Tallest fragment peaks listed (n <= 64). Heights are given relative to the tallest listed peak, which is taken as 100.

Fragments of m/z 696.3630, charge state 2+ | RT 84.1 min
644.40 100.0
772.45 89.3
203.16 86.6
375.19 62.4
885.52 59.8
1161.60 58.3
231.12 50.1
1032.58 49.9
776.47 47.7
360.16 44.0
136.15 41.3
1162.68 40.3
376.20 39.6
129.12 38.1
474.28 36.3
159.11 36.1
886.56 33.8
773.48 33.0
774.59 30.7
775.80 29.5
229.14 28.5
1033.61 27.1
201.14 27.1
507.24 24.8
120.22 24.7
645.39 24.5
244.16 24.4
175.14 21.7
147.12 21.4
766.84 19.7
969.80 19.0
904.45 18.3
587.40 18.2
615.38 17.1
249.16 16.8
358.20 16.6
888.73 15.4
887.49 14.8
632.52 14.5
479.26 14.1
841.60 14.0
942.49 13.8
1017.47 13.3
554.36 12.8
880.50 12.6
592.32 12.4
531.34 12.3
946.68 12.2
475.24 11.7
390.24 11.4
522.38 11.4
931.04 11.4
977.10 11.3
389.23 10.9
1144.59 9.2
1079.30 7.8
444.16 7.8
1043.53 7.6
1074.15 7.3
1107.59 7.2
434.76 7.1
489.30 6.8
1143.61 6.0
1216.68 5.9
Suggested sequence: MVEFLQGIVPCR
Certainty: 99%
Next best: none found
Modifications: none
Molecular formula: C62H102N16O16S2
Precursor error: +1.0 ppm
Matched intensity: 59%
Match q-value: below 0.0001
Source protein: 60S ribosomal export protein NMD3 (Nmd3, Q99L48)
Protein positions: 208-219
Protein's organism: Mus musculus
Stretches of unproven order: M1-V2, P10-C11
Peak identities: 175.14 y1, 375.19 y3, 474.28 y4, 587.40 y5, 644.40 y6, 772.45 y7, 885.52 y8, 1032.58 y9, 1161.60 y10, 231.12 b2, 360.16 b3, 507.24 b4, 1017.47 b9, 358.20 y3-NH3, 1143.61 y10-H2O, 1144.59 y10-NH3, 489.30 b4-H2O, 203.16 a2, 479.26 a4, 592.32 a5, 120.22 F immonium, 475.24 y4 isotope, 645.39 y6 isotope, 773.48 y7 isotope, 886.56 y8 isotope, 1033.61 y9 isotope, 1162.68 y10 isotope

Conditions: Sampled organism(s): Mus musculus. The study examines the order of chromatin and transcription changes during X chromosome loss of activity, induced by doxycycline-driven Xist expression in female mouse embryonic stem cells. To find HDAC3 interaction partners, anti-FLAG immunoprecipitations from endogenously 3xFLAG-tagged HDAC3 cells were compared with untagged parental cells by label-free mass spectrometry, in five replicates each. The sample: strain: TX1072 female embryonic stem cell line or derived clone; material: embryonic stem cell nuclear extract; extract: anti-FLAG immunoprecipitation, on-bead digest. Protease for the digest: trypsin. The mass spectrometer used was Orbitrap Fusion, with HCD as the fragmentation method. MS2 resolution: low (0.5 m/z tolerance).